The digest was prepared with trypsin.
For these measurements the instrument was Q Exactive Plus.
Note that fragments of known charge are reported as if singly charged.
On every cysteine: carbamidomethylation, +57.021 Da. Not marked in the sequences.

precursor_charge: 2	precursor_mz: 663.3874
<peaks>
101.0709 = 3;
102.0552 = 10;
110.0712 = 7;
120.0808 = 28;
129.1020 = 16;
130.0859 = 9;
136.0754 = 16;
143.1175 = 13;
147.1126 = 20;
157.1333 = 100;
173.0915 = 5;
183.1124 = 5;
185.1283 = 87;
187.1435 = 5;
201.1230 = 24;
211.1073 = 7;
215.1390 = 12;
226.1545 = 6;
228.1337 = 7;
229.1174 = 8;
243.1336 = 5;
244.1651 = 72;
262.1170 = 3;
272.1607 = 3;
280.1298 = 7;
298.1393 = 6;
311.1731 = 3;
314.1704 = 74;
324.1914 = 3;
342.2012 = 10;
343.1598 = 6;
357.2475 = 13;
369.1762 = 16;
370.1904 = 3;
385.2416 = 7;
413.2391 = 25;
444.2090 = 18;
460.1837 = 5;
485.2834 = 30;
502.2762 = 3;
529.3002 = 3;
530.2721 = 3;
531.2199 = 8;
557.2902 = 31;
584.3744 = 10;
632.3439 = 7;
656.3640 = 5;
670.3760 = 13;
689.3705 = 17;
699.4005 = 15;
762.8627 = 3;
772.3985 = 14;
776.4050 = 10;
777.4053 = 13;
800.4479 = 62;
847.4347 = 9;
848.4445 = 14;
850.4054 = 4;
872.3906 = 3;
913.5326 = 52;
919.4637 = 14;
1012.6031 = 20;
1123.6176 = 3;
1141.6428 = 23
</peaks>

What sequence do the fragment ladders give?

The precursor at m/z 663.3874, charge 2+, has a neutral mass of 1324.760 Da.

We read the y series from the C-terminus, starting from water plus a proton (19.018):
y1 147.1126: +128.0948 = K
y2 244.1651: +97.0525 = P
y3 357.2475: +113.0824 = L/I
y5 584.3744: +227.1269 = maybe A + R, or L/I + N, or Q + V; order not shown
y6 699.4005: +115.0261 = D
y7 800.4479: +101.0474 = T
y8 913.5326: +113.0847 = L/I
y9 1012.6031: +99.0705 = V
y10 1141.6428: +129.0397 = E
The whole peptide (MH+) lies 184.12 above the last y ion, matching maybe A + L/I; order not shown

Start at 1.007 (a proton) and follow the b series from the N-terminus:
b2 185.1283: +184.1210 = maybe A + L/I; order not shown
b3 314.1704: +129.0421 = E
b4 413.2391: +99.0687 = V

That gives <184.1210>EVLTD<227.1269>LPK; these steps do not settle the rest. Leu and Ile weigh the same, so both are written L.

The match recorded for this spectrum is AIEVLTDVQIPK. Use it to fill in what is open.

The gap of 184.1210 is AI, calculated 184.121.
The gap of 227.1269 is VQ, calculated 227.127.
Peptide mass: 1324.760 Da (calculated).

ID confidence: 99%
Assigned peaks:
* 101.0709 = imm(Q)
* 102.0552 = imm(E)
* 129.1020 = y1-H2O
* 130.0859 = y1-NH3
* 147.1126 = y1
* 157.1333 = a2
* 185.1283 = b2
* 187.1435 = internal-LT-CO
* 201.1230 = internal-EV-CO
* 211.1073 = internal-EV-H2O
* 215.1390 = internal-LT
* 226.1545 = y2-H2O
* 228.1337 = internal-VQ
* 229.1174 = internal-EV
* 243.1336 = internal-IE
* 244.1651 = y2
* 314.1704 = b3
* 324.1914 = internal-IEV-H2O
* 342.2012 = internal-IEV
* 343.1598 = internal-DVQ
* 357.2475 = y3
* 385.2416 = a4
* 413.2391 = b4
* 444.2090 = internal-TDVQ
* 584.3744 = y5
* 699.4005 = y6
* 800.4479 = y7
* 913.5326 = y8
* 1012.6031 = y9
* 1141.6428 = y10